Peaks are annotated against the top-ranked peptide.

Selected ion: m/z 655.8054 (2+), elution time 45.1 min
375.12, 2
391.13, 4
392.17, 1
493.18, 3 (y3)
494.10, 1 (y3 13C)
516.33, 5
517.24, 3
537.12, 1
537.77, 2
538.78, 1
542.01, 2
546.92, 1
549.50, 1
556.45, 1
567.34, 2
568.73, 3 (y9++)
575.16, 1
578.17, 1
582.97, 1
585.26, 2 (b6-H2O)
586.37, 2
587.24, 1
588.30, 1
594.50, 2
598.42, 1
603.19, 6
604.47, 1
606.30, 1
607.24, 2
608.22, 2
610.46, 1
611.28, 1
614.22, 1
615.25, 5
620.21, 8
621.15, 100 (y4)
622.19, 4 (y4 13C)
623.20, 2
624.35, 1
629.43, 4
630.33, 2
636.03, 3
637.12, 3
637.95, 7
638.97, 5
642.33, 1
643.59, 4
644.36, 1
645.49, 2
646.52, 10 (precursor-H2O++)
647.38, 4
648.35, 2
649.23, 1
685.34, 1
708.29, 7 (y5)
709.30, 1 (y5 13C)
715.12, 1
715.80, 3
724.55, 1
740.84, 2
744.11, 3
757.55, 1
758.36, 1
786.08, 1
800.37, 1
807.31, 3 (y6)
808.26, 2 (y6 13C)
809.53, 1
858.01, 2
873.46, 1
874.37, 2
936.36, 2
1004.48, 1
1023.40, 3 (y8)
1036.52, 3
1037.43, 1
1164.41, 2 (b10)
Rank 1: SSLSEVSQWC(cam)K (prob. 0.99)
Elemental formula: C55H87N15O20S
Calculated monoisotopic mass: 1309.5973 Da
Precursor mass error: -0.8 ppm
Bond coverage: 7 of 10
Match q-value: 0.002
Measured neutral mass: 1309.596 Da
Peptide ends: one end was not made by the enzyme

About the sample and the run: The proteins were cleaved with trypsin. Ion dissociation was performed by CID. Fragment tolerance: 0.5 m/z.